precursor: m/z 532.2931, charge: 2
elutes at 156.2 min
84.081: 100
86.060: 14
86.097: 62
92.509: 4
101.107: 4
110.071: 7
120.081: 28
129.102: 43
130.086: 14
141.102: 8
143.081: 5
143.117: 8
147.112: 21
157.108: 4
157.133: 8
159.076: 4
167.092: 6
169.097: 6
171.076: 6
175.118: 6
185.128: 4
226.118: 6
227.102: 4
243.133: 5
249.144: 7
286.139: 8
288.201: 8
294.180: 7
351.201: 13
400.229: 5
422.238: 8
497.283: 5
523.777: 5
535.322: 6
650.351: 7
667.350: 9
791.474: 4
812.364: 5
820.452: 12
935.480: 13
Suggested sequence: KDGIDLAGFK
Conf.: 99%
Chemical formula: C48H78N12O15; Matched intensity: 75%; Bond coverage: 8 of 9; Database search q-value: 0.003; From protein: Collagen alpha-1(XIV) chain (COL14A1, Q05707); Location: 1222-1231; Species: Homo sapiens; Stretches of unproven order: G3-I4
Labelled peaks: immonium K-NH3 (84.081), immonium L/I (86.097), a1 (101.107), immonium F (120.081), y1-H2O (129.102), y1-NH3 (130.086), y1 (147.112), int LA-CO (157.133), int LA (185.128), b2-H2O (226.118), b2-NH3 (227.102), int DGI (286.139), y2 (294.180), y3 (351.201), y4 (422.238), precursor-NH3++ (523.777), y5 (535.322), y6 (650.351), y8 (820.452), y9 (935.480)

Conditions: The sample originates from Homo sapiens. Sample conditions: material: normal distant gastric mucosa ECM (decellularized); clinical group: gastric adenocarcinoma patient. The proteins underwent trypsin digestion. Which instrument and fragmentation? Q Exactive and HCD.